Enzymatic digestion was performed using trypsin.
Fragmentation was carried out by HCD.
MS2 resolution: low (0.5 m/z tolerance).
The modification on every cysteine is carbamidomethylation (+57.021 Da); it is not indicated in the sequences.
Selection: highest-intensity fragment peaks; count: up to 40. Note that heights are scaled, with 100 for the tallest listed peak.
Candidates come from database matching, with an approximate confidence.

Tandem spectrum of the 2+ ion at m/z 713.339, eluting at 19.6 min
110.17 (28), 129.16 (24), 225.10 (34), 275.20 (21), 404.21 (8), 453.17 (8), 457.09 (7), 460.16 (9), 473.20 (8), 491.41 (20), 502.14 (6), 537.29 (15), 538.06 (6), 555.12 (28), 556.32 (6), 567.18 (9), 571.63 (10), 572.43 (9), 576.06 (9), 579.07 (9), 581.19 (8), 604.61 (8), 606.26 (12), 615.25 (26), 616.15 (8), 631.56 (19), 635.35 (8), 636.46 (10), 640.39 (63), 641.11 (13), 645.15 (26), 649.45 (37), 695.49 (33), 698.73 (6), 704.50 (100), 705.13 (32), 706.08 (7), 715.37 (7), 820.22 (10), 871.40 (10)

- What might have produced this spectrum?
  HSNSEHKDSEKK
Confidence: very strong, 99%

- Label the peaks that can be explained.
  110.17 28 unknown
129.16 24 y1-H2O
225.10 34 b2
275.20 21 y2
404.21 8 y3
453.17 8 unknown
457.09 7 unknown
460.16 9 unknown
473.20 8 y4-H2O
491.41 20 unknown
502.14 6 unknown
537.29 15 b5-H2O
538.06 6 unknown
555.12 28 b5
556.32 6 unknown
567.18 9 unknown
571.63 10 unknown
572.43 9 unknown
576.06 9 unknown
579.07 9 unknown
581.19 8 unknown
604.61 8 unknown
606.26 12 y5
615.25 26 unknown
616.15 8 unknown
631.56 19 unknown
635.35 8 unknown
636.46 10 unknown
640.39 63 b11 2+
641.11 13 unknown
645.15 26 unknown
649.45 37 unknown
695.49 33 unknown
698.73 6 unknown
704.50 100 parent-H2O 2+
705.13 32 parent-NH3 2+
706.08 7 unknown
715.37 7 unknown
820.22 10 b7
871.40 10 y7

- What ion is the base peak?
  The ion parent-H2O 2+ gives the peak at m/z 704.50; it corresponds to the whole peptide after loss of water.

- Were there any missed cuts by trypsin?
  2 missed: after K7 and K11.